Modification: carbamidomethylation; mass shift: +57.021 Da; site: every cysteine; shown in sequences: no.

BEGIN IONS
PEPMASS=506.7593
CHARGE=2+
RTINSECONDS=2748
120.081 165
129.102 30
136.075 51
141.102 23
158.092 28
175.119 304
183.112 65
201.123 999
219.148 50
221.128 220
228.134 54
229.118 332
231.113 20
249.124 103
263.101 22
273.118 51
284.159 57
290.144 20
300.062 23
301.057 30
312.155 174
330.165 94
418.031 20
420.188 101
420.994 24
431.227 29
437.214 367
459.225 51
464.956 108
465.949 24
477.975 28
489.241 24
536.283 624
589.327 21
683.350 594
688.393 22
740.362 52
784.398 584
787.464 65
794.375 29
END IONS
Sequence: DLTFVFDR
Est. probability: 0.99
Alternatives: none in contention
PTMs: none | Theoretical neutral mass: 1011.5025 Da | Protein match: Kinesin-like protein KIF18B (KIF18B, Q86Y91) | Precursor neutral mass: 1011.504 Da
Peaks accounted for: a2 at 201.12, y4 at 536.28, y5 at 683.35, y6 at 784.40, y3 at 437.21, b2 at 229.12, y1 at 175.12, internal TF-CO at 221.13, b3-H2O at 312.16, immonium F at 120.08, internal TF at 249.12, y3-NH3 at 420.19, b3 at 330.17, b4-H2O at 459.23, y2-NH3 at 273.12, y1-NH3 at 158.09, internal FD at 263.10, internal TF-H2O at 231.11, y2 at 290.14

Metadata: Sample source (organism): Homo sapiens. Protein cleavage by trypsin. Fragmentation was done with HCD.